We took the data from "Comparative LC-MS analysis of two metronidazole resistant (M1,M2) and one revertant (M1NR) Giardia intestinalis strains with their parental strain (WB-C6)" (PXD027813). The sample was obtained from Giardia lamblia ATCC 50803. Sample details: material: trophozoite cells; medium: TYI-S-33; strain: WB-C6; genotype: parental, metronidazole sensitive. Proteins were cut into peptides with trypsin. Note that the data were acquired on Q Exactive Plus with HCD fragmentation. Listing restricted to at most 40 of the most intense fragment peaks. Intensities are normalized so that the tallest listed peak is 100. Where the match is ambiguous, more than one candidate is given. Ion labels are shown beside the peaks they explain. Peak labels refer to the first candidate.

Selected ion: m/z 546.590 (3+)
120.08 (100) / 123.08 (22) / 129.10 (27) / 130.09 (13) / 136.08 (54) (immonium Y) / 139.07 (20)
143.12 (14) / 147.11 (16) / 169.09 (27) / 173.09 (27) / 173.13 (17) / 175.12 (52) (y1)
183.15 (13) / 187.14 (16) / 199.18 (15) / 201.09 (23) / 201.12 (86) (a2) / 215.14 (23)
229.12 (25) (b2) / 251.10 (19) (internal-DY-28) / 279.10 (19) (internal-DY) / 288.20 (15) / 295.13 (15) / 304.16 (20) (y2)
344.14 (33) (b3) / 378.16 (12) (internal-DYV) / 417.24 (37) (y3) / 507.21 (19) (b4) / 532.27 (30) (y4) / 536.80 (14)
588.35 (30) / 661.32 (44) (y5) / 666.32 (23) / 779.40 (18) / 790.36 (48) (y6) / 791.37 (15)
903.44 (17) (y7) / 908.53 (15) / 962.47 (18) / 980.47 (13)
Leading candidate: DLDYVEIEEDIER (99%)
Formula: C70H108N16O29 | Explained intensity: 49% | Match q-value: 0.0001 | Residues whose order the peaks leave open: D1-L2, V5-E6